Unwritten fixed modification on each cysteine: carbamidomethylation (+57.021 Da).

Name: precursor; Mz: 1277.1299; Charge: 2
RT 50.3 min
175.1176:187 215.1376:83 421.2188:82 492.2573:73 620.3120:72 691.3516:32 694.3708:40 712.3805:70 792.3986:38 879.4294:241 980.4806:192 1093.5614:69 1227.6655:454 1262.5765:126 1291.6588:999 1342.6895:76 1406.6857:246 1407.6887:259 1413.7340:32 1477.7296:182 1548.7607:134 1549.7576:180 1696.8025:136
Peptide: TLLETTAQM[+15.9949]AADPTLTSTAQAM[+15.9949]VR [very strong]
PTMs: oxidation on M9 and oxidation on M22; Mass error: -0.4 ppm; Intensity explained: 95%; Backbone bonds with an ion: 14 of 23; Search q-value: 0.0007; Residues whose order the peaks leave open: T1-L2, L3-M9, P13-T14, M22-V23
Marked peaks:
  175.12 y1
  421.22 y3
  492.26 y4
  620.31 y5
  691.35 y6
  792.40 y7
  879.43 y8
  980.48 y9
  1093.56 y10
  1291.66 y12
  1406.69 y13
  1477.73 y14
  1548.76 y15
  215.14 b2
  1262.58 b12
  1227.67 y12-64
  1342.69 y13-64
  712.38 b7-18
  1407.69 y13 isotope
  1549.76 y15 isotope

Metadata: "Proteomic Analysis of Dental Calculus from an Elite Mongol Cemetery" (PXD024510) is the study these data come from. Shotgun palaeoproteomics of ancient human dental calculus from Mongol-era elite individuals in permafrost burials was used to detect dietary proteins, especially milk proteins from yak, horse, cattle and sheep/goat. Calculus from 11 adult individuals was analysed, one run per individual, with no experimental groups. Sample conditions: organism: Homo sapiens; material: dental calculus (archaeological); extract: SP3 protein extraction, trypsin digest. Protease: trypsin.